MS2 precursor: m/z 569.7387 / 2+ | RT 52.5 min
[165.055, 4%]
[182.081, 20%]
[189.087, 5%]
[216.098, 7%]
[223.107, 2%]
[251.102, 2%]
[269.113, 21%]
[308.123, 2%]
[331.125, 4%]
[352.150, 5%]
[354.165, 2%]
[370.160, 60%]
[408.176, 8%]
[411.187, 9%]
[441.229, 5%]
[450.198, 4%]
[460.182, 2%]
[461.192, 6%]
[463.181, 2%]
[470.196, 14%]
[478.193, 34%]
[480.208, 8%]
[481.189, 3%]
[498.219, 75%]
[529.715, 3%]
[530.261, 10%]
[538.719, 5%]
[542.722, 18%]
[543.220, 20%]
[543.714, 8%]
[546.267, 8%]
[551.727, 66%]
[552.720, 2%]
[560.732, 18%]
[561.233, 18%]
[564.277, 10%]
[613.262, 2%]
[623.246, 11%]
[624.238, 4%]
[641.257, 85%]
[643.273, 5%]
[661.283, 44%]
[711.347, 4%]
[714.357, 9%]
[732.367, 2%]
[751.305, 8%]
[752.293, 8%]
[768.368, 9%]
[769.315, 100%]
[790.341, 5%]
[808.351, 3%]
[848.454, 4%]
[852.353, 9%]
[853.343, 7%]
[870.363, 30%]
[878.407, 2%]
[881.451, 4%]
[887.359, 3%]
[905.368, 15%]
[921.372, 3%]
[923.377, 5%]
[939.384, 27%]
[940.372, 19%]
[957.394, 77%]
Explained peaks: 182.081: y1+; 269.113: y2+; 370.160: y3+; 498.219: y4+; 661.283: y5+; 808.351: y6+; 923.377: y7+; 216.098: b2+; 331.125: b3+; 478.193: b4+; 641.257: b5+; 769.315: b6+; 870.363: b7+; 957.394: b8+; 251.102: y2-H2O+; 352.150: y3-H2O+; 480.208: y4-H2O+; 481.189: y4-NH3+; 643.273: y5-H2O+; 790.341: y6-H2O+; 905.368: y7-H2O+; 460.182: b4-H2O+; 623.246: b5-H2O+; 751.305: b6-H2O+; 752.293: b6-NH3+; 852.353: b7-H2O+; 853.343: b7-NH3+; 939.384: b8-H2O+; 940.372: b8-NH3+; 450.198: a4+; 613.262: a5+; 560.732: parent-H2O++; 189.087: internal TS; 561.233: parent-H2O++ 13C
Peptide: NTDFYQTSY (99%)
Mods: none; Formula: C51H67N11O19; Calculated monoisotopic mass: 1137.4615 Da; Mass error: +1.2 ppm; Matched intensity: 75%; From protein: Protein YIPF5 (YIPF5, Q969M3); Protein's organism: Homo sapiens

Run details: The sample was taken from Homo sapiens. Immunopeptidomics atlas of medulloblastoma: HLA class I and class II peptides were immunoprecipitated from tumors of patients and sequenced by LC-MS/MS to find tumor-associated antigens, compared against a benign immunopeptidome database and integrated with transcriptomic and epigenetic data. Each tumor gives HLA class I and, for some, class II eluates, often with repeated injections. The sample: material: brain tumor tissue; clinical group: medulloblastoma; extract: HLA class I immunoprecipitation (W6/32). Note that the peptides were measured with no protease digestion. Data were collected with CID fragmentation on Orbitrap Fusion Lumos.